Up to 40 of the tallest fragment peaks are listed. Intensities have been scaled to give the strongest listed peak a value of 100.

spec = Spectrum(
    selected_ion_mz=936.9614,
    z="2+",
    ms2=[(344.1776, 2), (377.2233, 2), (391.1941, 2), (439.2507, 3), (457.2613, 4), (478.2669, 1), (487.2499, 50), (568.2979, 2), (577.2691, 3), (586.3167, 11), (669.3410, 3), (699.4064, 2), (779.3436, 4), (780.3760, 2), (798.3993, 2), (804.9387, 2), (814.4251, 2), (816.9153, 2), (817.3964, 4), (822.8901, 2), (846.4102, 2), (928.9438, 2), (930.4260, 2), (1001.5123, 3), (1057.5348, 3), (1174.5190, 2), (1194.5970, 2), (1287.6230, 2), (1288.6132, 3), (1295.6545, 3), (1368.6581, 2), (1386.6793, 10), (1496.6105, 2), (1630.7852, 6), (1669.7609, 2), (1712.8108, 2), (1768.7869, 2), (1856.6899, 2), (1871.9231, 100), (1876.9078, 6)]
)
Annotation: 487.2499 = y4+, 699.4064 = y6+ +IV, 814.4251 = y7+ +D, 1057.5348 = y9+ +GW, 1630.7852 = y13+, 457.2613 = b3+ +ELK[+86.0368], 586.3167 = b4+ +E, 1174.5190 = b9+, 1287.6230 = b10+ +I, 1386.6793 = b11+ +V, 439.2507 = b3-H2O+, 568.2979 = b4-H2O+, 669.3410 = b5-H2O+, 798.3993 = b6-H2O+, 1368.6581 = b11-H2O+
Putative peptide: ELK[+86.0368]ETEGWDIVPENK (high)
Molecular formula: C83H129N19O30
Theoretical neutral mass: 1871.9153 Da
Error: -3.7 ppm
Bond coverage: 8 of 14
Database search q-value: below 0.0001
Precursor neutral mass: 1871.908 Da

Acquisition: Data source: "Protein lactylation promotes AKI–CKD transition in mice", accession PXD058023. Sample species: Mus musculus. The study asks whether protein lactylation drives the transition from acute kidney injury to chronic kidney disease in mice. Severe and moderate ischemic AKI models (35 or 25 min bilateral renal ischemia) were compared, and the lactylome of kidney tissue was profiled over time after injury. Experimental condition: material: kidney. Enzyme used for proteolysis: trypsin. Instrument of acquisition: timsTOF Pro. Where isotope peaks gave a fragment's charge, it was converted to its singly charged m/z.